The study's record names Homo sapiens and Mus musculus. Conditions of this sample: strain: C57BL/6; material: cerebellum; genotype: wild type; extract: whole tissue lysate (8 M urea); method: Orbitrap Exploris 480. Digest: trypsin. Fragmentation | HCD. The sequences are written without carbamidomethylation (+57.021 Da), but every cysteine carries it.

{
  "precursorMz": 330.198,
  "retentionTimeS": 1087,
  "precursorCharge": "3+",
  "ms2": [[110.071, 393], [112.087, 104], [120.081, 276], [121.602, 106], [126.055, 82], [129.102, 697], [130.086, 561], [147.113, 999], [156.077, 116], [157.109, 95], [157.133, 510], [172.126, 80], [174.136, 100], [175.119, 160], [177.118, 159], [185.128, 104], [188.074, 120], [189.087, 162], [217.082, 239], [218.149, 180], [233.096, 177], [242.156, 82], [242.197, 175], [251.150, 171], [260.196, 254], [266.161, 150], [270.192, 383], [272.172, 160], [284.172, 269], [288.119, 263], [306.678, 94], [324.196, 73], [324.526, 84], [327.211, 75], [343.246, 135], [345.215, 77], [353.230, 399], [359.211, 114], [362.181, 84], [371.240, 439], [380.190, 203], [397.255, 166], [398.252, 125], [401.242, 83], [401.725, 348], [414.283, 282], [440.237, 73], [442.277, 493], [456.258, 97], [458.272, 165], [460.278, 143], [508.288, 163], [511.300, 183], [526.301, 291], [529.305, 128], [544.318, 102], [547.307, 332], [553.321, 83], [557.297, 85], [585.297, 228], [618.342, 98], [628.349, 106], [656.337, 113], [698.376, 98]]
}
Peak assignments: 147.113 = y1 +K | 260.196 = y2 +L | 460.278 = y4 +EA | 547.307 = y5 +S | 618.342 = y6 +A | 270.192 = b2 +RI | 371.240 = b3 +T | 442.277 = b4 +A | 529.305 = b5 +S | 129.102 = y1-H2O | 130.086 = y1-NH3 | 353.230 = b3-H2O | 177.118 = b3-H2O++ | 511.300 = b5-H2O | 242.197 = a2 | 343.246 = a3 | 414.283 = a4 | 324.196 = precursor-H2O+++ | 288.119 = internal ASE | 112.087 = R-NH3 immonium
Assignment: RITASEALK 0.99
PTMs: none; Formula: C42H77N13O14; Bond coverage: 6 of 8; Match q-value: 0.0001; Observed mass: 987.572 Da; Order not shown by the fragments: R1-I2, E6-A7